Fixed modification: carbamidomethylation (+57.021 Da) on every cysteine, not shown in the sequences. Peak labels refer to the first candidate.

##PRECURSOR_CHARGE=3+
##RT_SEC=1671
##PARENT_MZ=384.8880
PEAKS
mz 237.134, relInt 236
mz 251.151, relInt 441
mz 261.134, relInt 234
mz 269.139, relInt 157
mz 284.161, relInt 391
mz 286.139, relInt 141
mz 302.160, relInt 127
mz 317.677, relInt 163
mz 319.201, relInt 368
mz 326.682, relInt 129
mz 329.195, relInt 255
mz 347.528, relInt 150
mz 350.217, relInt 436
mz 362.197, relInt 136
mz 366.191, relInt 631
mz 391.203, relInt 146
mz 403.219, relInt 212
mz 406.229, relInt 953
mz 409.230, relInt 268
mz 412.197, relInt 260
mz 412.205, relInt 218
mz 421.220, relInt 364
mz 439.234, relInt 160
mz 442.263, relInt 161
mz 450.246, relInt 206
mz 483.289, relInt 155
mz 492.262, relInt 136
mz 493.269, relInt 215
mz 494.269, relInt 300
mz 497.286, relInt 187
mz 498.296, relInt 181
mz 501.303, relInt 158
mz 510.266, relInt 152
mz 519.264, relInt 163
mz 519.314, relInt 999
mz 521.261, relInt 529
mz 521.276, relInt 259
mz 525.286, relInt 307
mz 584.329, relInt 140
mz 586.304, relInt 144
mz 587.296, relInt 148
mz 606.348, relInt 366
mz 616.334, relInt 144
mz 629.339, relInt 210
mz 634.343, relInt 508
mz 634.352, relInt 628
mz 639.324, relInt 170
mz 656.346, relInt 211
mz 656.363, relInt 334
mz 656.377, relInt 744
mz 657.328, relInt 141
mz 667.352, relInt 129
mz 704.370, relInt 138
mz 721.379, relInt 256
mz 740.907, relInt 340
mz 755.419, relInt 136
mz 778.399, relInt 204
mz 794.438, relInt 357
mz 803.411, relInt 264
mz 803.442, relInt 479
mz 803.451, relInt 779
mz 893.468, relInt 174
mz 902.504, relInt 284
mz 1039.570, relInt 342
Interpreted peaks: 319.201 [y3] | 406.229 [y4] | 519.314 [y5] | 656.377 [y6] | 803.442 [y7] | 902.504 [y8] | 1039.570 [y9] | 251.151 [b2] | 350.217 [b3] | 497.286 [b4] | 634.343 [b5] | 317.677 [b5 2+] | 501.303 [y5-H2O] | 616.334 [b5-H2O] | 606.348 [a5] | 439.234 [int HLST] | 521.261 [int HVFH]
Best candidate: LHVFHLSTAK - 99%
Modifications: none | Mass error: -2.6 ppm | Intensity explained: 39% | Backbone bonds with an ion: 7 of 9 | Neutral mass: 1151.642 Da | Order not fixed by the main ion series: T8-K10

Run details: Sampled organism(s): Chryseobacterium nematophagum. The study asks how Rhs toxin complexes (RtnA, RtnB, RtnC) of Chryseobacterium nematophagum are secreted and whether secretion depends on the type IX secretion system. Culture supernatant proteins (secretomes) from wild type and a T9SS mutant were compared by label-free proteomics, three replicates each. Conditions of this sample: material: culture supernatant (secreted proteins); time: overnight culture; extract: TCA precipitation. For digestion, trypsin was used. Note that the instrument was timsTOF HT.